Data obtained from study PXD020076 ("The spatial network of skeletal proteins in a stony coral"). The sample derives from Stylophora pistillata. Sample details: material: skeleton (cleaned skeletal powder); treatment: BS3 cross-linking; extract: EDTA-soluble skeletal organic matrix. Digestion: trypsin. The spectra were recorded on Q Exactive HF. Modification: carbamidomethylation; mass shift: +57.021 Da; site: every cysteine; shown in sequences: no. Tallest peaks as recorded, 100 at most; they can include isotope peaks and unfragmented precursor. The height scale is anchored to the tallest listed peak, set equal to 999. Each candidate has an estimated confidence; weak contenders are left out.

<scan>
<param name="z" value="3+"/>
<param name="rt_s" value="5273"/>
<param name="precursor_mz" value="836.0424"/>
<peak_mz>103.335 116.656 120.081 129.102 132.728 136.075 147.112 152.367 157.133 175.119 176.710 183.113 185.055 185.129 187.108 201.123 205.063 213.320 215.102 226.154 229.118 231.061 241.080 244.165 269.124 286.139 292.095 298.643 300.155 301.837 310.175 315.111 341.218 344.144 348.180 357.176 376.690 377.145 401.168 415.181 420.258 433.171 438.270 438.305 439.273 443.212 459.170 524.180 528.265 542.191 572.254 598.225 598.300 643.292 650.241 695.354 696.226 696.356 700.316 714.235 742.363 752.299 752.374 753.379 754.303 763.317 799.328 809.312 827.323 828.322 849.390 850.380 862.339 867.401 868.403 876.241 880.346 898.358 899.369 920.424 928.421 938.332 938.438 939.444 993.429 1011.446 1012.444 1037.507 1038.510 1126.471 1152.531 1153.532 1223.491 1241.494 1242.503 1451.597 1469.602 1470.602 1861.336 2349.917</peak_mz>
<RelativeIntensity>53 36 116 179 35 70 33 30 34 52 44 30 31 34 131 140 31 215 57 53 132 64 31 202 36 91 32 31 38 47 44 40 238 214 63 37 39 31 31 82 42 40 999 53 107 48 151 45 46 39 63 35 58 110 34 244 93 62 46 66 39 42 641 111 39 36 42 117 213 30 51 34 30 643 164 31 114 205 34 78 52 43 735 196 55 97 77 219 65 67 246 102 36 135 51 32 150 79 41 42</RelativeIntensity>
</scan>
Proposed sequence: GSSYM[Oxidation]GDIALDDLDVADGPCPPPK, 0.99
Mods: oxidation on M5; Calculated mass: 2505.1040 Da; Error: +0.6 ppm; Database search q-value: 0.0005; Measured neutral mass: 2505.105 Da; Residues whose order the peaks leave open: G1-M5, G6-D7
Ions assigned: [(147.112, "y1"), (244.165, "y2"), (341.218, "y3"), (438.270, "y4"), (598.300, "y5"), (695.354, "y6"), (348.180, "y6++"), (752.374, "y7"), (376.690, "y7++"), (867.401, "y8"), (938.438, "y9"), (1037.507, "y10"), (1152.531, "y11"), (542.191, "b5"), (714.235, "b7"), (827.323, "b8"), (898.358, "b9"), (1011.446, "b10"), (1126.471, "b11"), (1241.494, "b12"), (1469.602, "b14"), (129.102, "y1-H2O"), (226.154, "y2-H2O"), (420.258, "y4-H2O"), (849.390, "y8-H2O"), (850.380, "y8-NH3"), (920.424, "y9-H2O"), (377.145, "b4-H2O"), (524.180, "b5-H2O"), (650.241, "b7-CH4SO"), (696.226, "b7-H2O"), (809.312, "b8-H2O"), (880.346, "b9-H2O"), (993.429, "b10-H2O"), (1223.491, "b12-H2O"), (1451.597, "b14-H2O"), (799.328, "a8"), (157.133, "internal IA-CO"), (185.129, "internal IA"), (187.108, "internal DV-CO"), (201.123, "internal DI-CO"), (205.063, "internal M[Oxidation]G"), (215.102, "internal DV"), (229.118, "internal DI"), (231.061, "internal DD"), (286.139, "internal GDI"), (300.155, "internal DIA"), (315.111, "internal GPC"), (344.144, "internal LDD"), (357.176, "internal GDIA"), (401.168, "internal DVAD"), (415.181, "internal ALDD"), (433.171, "internal M[Oxidation]GDI"), (443.212, "internal DLDV"), (459.170, "internal DDLD"), (136.075, "imm. Y"), (439.273, "y4 13C"), (696.356, "y6 13C"), (753.379, "y7 13C"), (828.322, "b8 13C"), (868.403, "y8 13C"), (899.369, "b9 13C"), (939.444, "y9 13C"), (1012.444, "b10 13C"), (1038.510, "y10 13C"), (1153.532, "y11 13C"), (1242.503, "b12 13C"), (1470.602, "b14 13C")]